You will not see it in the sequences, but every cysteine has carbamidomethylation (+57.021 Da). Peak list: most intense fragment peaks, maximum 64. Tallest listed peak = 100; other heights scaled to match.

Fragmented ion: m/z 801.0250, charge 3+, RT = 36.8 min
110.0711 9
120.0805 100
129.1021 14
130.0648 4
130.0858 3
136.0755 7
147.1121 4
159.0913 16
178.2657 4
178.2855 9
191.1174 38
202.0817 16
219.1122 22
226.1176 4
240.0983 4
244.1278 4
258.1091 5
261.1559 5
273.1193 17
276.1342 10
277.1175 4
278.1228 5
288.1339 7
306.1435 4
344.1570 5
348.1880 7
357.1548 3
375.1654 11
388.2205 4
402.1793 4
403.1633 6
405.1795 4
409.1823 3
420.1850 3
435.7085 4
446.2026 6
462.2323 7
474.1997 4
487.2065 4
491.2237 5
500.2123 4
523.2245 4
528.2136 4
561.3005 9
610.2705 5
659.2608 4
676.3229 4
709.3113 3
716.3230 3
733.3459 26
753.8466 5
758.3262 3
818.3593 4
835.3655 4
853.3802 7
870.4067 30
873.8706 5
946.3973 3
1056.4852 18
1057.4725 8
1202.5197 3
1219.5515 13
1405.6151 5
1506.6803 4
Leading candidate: FASNAFQETWYWHGDVNSNK, probability 0.99
Molecular formula: C110H145N29O33
Share of listed intensity explained: 84%
Backbone bonds with an ion: 17 of 19
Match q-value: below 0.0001
Protein match: Lysyl oxidase homolog 2 (LOXL2, Q9Y4K0)
Position in protein: 484-503
Species: Homo sapiens
Termini: one end was not made by the enzyme
Stretches of unproven order: F1-A2, F6-Q7
Assignments:
mz,ion
110.0711,imm(H)
120.0805,imm(F)
129.1021,y1-H2O
130.0858,y1-NH3
136.0755,imm(Y)
147.1121,y1
159.0913,imm(W)
191.1174,a2
202.0817,int SN
219.1122,b2
240.0983,int QE-H2O
244.1278,y2-NH3
258.1091,int QE
261.1559,y2
273.1193,int ASN
276.1342,int FQ
288.1339,b3-H2O
306.1435,b3
344.1570,int ASNA
348.1880,y3
402.1793,b4-H2O
403.1633,b4-NH3
405.1795,int FQE
409.1823,int HGDV
420.1850,b4
435.7085,y8²⁺
462.2323,y4
474.1997,b5-NH3
487.2065,int YWH
491.2237,b5
561.3005,y5
610.2705,y10²⁺
676.3229,y6
716.3230,y7-NH3
733.3459,y7
753.8466,y12²⁺
818.3593,y13²⁺
853.3802,y8-NH3
870.4067,y8
873.8706,y14-NH3²⁺
1056.4852,y9
1202.5197,y10-NH3
1219.5515,y10
1405.6151,y11
1506.6803,y12

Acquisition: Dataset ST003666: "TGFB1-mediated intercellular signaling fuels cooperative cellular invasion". The origin of the sample is Homo sapiens. Recorded for this sample: material: conditioned medium; strain: follower subpopulation. enzyme=trypsin. Mass spectrometer: Thermo Orbitrap Fusion Lumos Tribrid. Fragmentation method: HCD.